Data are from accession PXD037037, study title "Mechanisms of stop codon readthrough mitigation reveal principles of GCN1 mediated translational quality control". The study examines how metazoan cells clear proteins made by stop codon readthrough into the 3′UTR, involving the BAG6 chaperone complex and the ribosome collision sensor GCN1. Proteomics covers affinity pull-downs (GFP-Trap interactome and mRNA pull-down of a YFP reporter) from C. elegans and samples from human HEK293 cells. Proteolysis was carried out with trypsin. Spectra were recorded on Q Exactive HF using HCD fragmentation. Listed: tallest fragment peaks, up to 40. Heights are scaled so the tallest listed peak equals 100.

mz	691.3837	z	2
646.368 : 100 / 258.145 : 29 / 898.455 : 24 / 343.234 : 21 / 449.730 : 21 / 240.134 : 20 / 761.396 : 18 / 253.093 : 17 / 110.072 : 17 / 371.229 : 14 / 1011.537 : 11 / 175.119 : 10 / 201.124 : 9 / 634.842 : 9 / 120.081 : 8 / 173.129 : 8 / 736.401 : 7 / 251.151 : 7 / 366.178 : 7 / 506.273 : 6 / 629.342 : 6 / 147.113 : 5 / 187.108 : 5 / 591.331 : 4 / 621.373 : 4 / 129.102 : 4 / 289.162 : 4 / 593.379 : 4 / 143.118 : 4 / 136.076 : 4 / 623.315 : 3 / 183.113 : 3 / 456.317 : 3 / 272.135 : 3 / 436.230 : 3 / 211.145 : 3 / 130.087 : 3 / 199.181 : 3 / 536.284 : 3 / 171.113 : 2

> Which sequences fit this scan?
LSGLLHDPLFNR (high, 99%)

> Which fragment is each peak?
646.368,y5
258.145,b3
898.455,y7
343.234,a4
449.730,y7 2+
240.134,b3-H2O
761.396,y6
253.093,internal HD
110.072,imm(H)
371.229,b4
1011.537,y8
175.119,y1
201.124,b2
634.842,y11 2+
120.081,imm(F)
173.129,a2
736.401,b7
251.151,internal LH
366.178,internal LHD
506.273,y8 2+
629.342,y5-NH3
591.331,y10 2+
621.373,b6
289.162,y2
593.379,a6
143.118,internal GL-CO
183.113,b2-H2O
272.135,y2-NH3
436.230,y3
211.145,internal PL
171.113,internal GL

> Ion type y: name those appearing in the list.
y1, y2, y3, y5, y6, y7, y8, y10 and y11.

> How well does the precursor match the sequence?
The calculated m/z comes out at 691.3830, for an error of +1.1 ppm.

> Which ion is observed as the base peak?
The ion at m/z 646.368 is y5, corresponding to the last 5 residues (PLFNR), charge 1+.